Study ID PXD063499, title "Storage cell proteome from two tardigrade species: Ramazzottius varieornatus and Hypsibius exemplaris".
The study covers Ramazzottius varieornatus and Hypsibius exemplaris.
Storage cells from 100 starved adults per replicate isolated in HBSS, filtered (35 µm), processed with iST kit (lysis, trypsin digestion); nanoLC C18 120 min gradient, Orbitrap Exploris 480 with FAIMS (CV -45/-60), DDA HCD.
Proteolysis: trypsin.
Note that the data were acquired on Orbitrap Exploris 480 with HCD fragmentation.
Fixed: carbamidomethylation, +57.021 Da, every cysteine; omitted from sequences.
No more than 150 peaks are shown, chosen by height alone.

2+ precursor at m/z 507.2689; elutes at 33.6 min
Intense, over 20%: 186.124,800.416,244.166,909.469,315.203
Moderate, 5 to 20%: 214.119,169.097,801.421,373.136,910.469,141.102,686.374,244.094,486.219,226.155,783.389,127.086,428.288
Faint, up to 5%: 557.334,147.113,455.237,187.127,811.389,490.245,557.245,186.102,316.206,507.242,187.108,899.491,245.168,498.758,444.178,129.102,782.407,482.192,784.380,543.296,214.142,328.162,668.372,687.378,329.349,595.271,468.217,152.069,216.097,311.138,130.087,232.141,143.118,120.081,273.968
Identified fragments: 147.113 y1, 244.166 y2, 315.203 y3, 428.288 y4, 557.334 y5, 686.374 y6, 800.416 y7, 899.491 y8, 214.119 b2, 328.162 b3, 129.102 y1-H2O, 130.087 y1-NH3, 226.155 y2-H2O, 782.407 y7-H2O, 783.389 y7-NH3, 311.138 b3-NH3, 186.124 a2, 498.758 parent-NH3^2, 141.102 int AP-CO, 169.097 int AP, 216.097 int NE-CO, 244.094 int NE, 373.136 int NEE, 486.219 int NEEI, 187.127 a2+i, 245.168 y2+i, 316.206 y3+i, 687.378 y6+i, 801.421 y7+i
Assignment: NVNEEIAPK - 0.99
Modifications: none | Elemental formula: C43H72N12O16 | Theoretical neutral mass: 1012.5189 Da | Error: +4.3 ppm | Intensity explained: 80% | Source protein: Enolase (BV898_06676, A0A1W0WVT0) | Protein's organism: Hypsibius exemplaris | Measured neutral mass: 1012.523 Da